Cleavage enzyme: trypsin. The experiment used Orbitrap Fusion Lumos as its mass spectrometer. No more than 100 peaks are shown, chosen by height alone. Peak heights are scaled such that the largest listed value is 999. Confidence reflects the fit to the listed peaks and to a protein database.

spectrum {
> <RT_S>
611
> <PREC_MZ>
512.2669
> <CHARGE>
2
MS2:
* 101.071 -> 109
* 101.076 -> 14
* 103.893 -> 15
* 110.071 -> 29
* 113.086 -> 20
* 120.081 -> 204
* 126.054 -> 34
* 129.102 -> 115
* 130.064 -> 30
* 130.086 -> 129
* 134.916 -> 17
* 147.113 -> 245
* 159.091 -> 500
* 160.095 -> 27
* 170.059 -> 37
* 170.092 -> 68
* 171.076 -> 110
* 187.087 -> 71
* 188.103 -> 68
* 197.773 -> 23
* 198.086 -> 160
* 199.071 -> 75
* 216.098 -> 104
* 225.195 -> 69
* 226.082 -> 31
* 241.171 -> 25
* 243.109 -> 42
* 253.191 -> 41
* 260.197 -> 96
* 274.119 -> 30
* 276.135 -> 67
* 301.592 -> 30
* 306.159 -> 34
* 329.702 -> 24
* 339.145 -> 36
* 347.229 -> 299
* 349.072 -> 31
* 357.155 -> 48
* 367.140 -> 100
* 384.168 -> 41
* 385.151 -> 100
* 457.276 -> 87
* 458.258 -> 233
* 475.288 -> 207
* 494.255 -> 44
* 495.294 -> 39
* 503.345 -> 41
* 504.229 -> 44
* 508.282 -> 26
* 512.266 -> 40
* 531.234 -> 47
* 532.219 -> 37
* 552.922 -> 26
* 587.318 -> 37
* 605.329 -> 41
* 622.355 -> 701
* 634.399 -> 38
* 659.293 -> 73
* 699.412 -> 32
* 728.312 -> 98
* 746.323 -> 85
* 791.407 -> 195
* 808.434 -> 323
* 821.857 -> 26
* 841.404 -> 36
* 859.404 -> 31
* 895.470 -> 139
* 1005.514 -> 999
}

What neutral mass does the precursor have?
The m/z less the proton mass (1.00728), all multiplied by 2, is 1022.519 Da.

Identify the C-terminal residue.
Lysine, written K.

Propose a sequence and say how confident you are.
* QSWFQSLK - 0.99

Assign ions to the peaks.
* 101.071 = a1
* 120.081 = immonium F
* 129.102 = y1-H2O
* 130.086 = y1-NH3
* 147.113 = y1
* 159.091 = immonium W
* 160.095 = immonium W iso1
* 188.103 = a2
* 198.086 = b2-H2O
* 199.071 = b2-NH3
* 216.098 = b2
* 260.197 = y2
* 274.119 = int. SW
* 276.135 = int. FQ
* 347.229 = y3
* 384.168 = b3-H2O
* 385.151 = b3-NH3
* 457.276 = y4-H2O
* 458.258 = y4-NH3
* 475.288 = y4
* 512.266 = precursor^2
* 531.234 = b4-H2O
* 532.219 = b4-NH3
* 605.329 = y5-NH3
* 622.355 = y5
* 659.293 = b5-H2O
* 746.323 = b6-H2O
* 791.407 = y6-NH3
* 808.434 = y6
* 859.404 = b7-H2O
* 895.470 = y7